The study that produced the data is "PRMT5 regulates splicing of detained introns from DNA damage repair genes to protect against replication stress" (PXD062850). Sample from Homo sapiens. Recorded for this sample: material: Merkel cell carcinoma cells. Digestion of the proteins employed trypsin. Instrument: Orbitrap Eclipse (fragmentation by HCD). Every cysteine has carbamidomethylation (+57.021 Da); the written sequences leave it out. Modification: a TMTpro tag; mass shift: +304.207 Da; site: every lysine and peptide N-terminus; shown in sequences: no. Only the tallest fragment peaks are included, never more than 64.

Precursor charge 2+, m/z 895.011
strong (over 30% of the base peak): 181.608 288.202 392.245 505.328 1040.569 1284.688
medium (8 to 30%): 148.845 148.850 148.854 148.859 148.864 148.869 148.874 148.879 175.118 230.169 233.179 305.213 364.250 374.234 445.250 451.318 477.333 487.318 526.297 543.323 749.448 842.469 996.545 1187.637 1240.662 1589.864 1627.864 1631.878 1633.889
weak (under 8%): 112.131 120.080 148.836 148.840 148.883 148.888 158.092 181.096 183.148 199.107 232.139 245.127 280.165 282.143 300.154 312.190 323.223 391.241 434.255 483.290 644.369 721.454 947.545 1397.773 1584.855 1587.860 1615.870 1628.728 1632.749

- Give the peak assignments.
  [(120.08, "imm F"), (158.09, "y_1-17"), (175.12, "y_1"), (181.10, "int PT-18"), (199.11, "int PT"), (232.14, "y_2"), (245.13, "int PF"), (282.14, "int TPT-18"), (300.15, "int TPT"), (305.21, "tag ion"), (312.19, "int TPL"), (364.25, "a_1"), (392.25, "b_1"), (477.33, "a_2"), (487.32, "b_2-18"), (505.33, "b_2"), (526.30, "y_5-17"), (543.32, "y_5"), (644.37, "y_6"), (721.45, "a_4"), (749.45, "b_4"), (842.47, "y_8"), (947.55, "b_6"), (1040.57, "y_10"), (1187.64, "y_11"), (1284.69, "y_12"), (1397.77, "y_13")]

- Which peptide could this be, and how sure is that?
  SIPFPTPTTPLTGR (confidence 99%)